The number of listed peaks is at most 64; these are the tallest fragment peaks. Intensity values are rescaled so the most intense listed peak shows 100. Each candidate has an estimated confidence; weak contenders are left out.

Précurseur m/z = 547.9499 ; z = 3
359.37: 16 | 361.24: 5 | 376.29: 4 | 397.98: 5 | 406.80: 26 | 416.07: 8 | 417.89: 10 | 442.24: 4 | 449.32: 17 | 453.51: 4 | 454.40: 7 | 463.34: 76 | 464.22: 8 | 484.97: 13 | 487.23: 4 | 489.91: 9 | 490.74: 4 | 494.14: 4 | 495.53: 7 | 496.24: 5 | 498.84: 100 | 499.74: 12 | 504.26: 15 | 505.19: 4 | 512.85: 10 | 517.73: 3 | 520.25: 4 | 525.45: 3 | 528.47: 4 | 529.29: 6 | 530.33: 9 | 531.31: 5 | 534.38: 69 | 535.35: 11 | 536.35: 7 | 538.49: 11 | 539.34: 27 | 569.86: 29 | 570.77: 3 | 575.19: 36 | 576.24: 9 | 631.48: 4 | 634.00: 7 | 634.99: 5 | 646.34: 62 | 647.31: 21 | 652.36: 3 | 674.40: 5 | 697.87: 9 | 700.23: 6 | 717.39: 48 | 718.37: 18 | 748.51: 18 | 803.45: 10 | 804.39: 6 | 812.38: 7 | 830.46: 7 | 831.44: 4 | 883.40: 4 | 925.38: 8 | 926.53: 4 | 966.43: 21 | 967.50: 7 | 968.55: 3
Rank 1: KDHISAC[+57.0215]IAAAQQTK
P(correct): 0.99
Other possibilities: nothing close
PTMs: carbamidomethylation on C7 | Elemental formula: C68H116N22O23S | Theoretical neutral mass: 1640.8304 Da | Precursor error: -1.6 ppm | Intensity explained: 68% | Bond coverage: 10 of 14
Ion assignments: 498.84 (b9++), 463.34 (b8++), 534.38 (b10++), 646.34 (y6), 717.39 (y7), 575.19 (y5), 569.86 (b11++), 406.80 (b7++ or y8-H2O++), 647.31 (y6 13C), 718.37 (y7 13C), 748.51 (b14++ or y14-H2O++), 359.37 (y7++), 504.26 (y4), 697.87 (b13++), 489.91 (b9-H2O++), 576.24 (y5 13C), 925.38 (b8), 812.38 (b7), 634.00 (b12++), 830.46 (y8), 494.14 (b4), 376.29 (y3), 831.44 (y8 13C), 631.48 (y12++), 926.53 (b8 13C), 505.19 (y4 13C), 652.36 (b6)

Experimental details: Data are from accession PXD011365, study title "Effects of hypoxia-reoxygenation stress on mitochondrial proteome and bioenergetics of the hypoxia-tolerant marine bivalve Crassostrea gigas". Sample origin: Magallana gigas. The sample: material: gill mitochondria; extract: phosphoprotein-enriched mitochondrial proteins. Proteins were digested with trypsin. Fragment tolerance: 0.5 m/z.